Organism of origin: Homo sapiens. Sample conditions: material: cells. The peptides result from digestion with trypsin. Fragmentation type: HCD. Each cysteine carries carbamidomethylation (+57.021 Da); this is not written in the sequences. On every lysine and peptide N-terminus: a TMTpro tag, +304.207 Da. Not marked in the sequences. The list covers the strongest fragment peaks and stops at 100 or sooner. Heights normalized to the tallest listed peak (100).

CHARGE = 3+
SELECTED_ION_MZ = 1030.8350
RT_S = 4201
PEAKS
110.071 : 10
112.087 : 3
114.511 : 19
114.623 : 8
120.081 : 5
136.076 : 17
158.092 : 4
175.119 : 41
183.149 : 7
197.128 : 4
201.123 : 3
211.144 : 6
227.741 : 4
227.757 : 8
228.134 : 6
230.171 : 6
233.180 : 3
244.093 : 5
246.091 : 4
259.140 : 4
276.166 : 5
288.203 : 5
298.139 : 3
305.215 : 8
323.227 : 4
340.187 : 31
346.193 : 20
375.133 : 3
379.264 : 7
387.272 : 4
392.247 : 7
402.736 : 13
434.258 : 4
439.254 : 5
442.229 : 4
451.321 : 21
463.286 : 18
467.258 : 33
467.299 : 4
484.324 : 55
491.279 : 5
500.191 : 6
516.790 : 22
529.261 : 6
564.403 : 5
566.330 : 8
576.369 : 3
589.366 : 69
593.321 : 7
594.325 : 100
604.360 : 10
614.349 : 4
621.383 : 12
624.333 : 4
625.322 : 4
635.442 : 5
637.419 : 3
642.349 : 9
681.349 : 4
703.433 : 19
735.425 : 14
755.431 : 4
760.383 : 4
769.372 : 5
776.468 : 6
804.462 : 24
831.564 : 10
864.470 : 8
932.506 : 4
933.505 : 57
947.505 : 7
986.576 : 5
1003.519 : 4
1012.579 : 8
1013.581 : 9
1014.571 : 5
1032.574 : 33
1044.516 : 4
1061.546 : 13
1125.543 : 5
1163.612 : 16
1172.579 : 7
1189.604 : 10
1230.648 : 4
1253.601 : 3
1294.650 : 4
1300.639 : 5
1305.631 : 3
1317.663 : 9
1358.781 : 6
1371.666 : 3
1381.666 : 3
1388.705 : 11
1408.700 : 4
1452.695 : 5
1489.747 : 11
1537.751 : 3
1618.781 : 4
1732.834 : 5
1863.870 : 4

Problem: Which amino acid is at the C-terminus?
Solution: The residue is arginine (R).

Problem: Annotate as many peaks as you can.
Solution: 110.071 is imm(H); 112.087 is imm(R-NH3); 158.092 is y1-NH3; 175.119 is y1; 183.149 is internal-PI-CO; 197.128 is internal-PV; 211.144 is internal-PI; 244.093 is internal-NE; 246.091 is internal-MN; 288.203 is y2; 305.215 is cleaved tag; 340.187 is internal-PIE; 375.133 is internal-MNE; 387.272 is y3; 392.247 is b1; 439.254 is internal-PIEV; 463.286 is b2; 467.299 is y4-NH3; 484.324 is y4; 566.330 is a3; 594.325 is b3; 604.360 is y5-NH3; 621.383 is y5; 735.425 is y6; 776.468 is a5; 804.462 is b5; 864.470 is y7; 933.505 is b6; 947.505 is y8-CH4SO; 1014.571 is b7-H2O; 1032.574 is b7; 1061.546 is y9-CH4SO; 1125.543 is y9; 1163.612 is b8; 1189.604 is y10-CH4SO; 1253.601 is y10; 1294.650 is b9; 1317.663 is y11-CH4SO; 1381.666 is y11; 1388.705 is y12-CH4SO; 1408.700 is b10; 1452.695 is y12; 1489.747 is y13-CH4SO; 1537.751 is b11; 1732.834 is y15-CH4SO; 1863.870 is y16-CH4SO

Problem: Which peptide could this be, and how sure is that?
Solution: SAMPIEVMMNETAQQNM[+15.9949]ENHPVIR (confidence 0.99)

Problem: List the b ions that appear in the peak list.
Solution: b1, b2, b3, b5, b6, b7, b8, b9, b10 and b11.